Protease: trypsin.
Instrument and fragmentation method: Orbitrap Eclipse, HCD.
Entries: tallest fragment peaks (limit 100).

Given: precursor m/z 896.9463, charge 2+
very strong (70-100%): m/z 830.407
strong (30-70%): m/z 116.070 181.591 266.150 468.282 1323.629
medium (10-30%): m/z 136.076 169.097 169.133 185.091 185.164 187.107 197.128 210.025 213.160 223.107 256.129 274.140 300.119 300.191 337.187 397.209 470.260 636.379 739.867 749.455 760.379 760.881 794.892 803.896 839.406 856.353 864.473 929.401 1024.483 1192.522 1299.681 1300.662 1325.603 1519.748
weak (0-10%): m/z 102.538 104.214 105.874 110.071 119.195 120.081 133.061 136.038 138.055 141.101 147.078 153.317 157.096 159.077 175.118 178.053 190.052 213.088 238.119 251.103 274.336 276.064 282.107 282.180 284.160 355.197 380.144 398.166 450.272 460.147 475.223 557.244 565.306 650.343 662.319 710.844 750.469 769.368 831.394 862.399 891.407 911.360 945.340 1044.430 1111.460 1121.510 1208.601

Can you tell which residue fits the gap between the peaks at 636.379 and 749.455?
The residue mass of leucine or isoleucine (L/I) is 113.084, which matches the gap of 113.076.

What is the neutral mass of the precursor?
1791.878 Da; that is (m/z − 1.00728) times 2.

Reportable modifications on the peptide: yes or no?
Yes, it bears carbamidomethylation on C10.

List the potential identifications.
VLSPAPALDC[Carbamidomethyl]PSDPVSAP
Probability correct: 99%

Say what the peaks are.
116.070 y1 | 169.097 y2-H2O | 185.164 a2 | 187.107 y2 | 213.160 b2 | 256.129 y3-H2O | 266.150 internal-PAP | 274.140 y3 | 282.107 internal-PSD-H2O | 282.180 b3-H2O | 284.160 internal-PVS | 300.119 internal-PSD | 300.191 b3 | 337.187 internal-PAPA | 355.197 y4-H2O | 397.209 internal-PALD | 450.272 b5-H2O | 460.147 internal-DC[Carbamidomethyl]PS | 468.282 b5 | 470.260 y5 | 636.379 b7 | 749.455 b8 | 769.368 y8 | 864.473 b9 | 929.401 y9 | 1044.430 y10 | 1208.601 b12 | 1323.629 b13 | 1325.603 y13 | 1519.748 b15

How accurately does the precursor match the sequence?
Calc. m/z 896.9429, error +3.8 ppm.

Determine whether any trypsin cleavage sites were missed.
Missed cleavages: none.